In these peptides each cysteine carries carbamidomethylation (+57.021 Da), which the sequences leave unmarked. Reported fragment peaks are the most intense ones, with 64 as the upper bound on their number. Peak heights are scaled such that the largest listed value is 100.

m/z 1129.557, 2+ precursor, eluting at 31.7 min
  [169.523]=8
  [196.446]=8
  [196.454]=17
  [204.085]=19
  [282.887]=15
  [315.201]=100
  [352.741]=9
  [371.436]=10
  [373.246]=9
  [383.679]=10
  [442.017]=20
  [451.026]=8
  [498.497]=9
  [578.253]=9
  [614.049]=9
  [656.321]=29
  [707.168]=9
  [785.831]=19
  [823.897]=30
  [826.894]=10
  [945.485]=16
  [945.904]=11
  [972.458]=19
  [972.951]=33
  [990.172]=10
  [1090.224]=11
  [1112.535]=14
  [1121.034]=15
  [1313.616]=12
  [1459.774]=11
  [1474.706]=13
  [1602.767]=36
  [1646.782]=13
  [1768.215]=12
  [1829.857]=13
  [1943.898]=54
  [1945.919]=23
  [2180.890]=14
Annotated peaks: 315.20 y3, 656.32 y6, 1313.62 y12, 945.49 b8, 1602.77 b14, 1943.90 b17, 972.46 b17++, 1121.03 prec-NH3++, 972.95 b17++ M+1
Proposed sequence: LTQHPRPDVETAEQPEDPAK
Probability: 0.60
Close rivals: n/a

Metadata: This sample is of Sparus aurata origin. The sample: material: skin mucus; treatment: hypoxia. Protease for the digest: trypsin. Spectra were acquired on Q Exactive.